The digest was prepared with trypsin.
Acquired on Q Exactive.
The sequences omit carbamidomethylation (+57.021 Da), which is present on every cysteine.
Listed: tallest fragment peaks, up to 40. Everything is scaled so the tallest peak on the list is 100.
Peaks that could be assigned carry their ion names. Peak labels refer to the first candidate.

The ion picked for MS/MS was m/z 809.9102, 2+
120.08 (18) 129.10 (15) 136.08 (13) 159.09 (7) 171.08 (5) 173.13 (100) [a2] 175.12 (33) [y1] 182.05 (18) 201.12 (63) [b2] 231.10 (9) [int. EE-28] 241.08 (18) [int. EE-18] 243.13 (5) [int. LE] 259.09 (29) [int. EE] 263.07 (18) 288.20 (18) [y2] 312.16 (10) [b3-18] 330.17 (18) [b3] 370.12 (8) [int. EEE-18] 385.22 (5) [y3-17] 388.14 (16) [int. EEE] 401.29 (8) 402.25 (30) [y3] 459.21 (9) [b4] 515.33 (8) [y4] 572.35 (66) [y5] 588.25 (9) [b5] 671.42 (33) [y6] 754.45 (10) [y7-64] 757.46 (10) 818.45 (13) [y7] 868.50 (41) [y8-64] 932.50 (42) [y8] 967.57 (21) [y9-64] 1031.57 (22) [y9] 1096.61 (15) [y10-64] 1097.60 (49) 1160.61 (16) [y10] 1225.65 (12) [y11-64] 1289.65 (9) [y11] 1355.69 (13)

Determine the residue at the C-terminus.
Arginine, R.

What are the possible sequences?
SLEEEVNM(+15.99)VGINLR
Estimated confidence: almost certain, 99%

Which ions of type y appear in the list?
y1, y2, y3, y4, y5, y6, y7, y8, y9, y10 and y11.